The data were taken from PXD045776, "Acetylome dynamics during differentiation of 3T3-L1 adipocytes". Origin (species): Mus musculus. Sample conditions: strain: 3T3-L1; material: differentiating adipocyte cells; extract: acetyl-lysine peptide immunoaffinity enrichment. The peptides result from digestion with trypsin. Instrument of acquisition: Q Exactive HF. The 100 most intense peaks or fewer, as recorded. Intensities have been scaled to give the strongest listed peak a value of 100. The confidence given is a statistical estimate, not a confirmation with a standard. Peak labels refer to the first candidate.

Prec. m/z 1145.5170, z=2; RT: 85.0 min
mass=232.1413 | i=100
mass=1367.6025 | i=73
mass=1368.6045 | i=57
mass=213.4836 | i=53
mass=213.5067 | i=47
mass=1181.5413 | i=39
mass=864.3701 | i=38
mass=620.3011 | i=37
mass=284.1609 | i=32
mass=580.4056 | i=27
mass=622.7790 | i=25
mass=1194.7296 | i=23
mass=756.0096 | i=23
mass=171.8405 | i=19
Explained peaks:
  232.1413 y2
  620.3011 y6
  864.3701 y8
  1181.5413 y10
  1367.6025 y12
  284.1609 b3-H2O
  1368.6045 y12 isotope
Plausible peptides:
1. TTVFSC(cam)NLGEK(ac)FDETTADGR [strong, 90%]
Modified residues: carbamidomethylation on C6 and acetylation on K11
Formula: C96H148N26O37S
Precursor error: -1.1 ppm
Matched intensity: 63%
Bonds covered: 5 of 19
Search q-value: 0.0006
Protein: Fatty acid-binding protein 5 (Fabp5, Q05816)
Position in protein: 62-81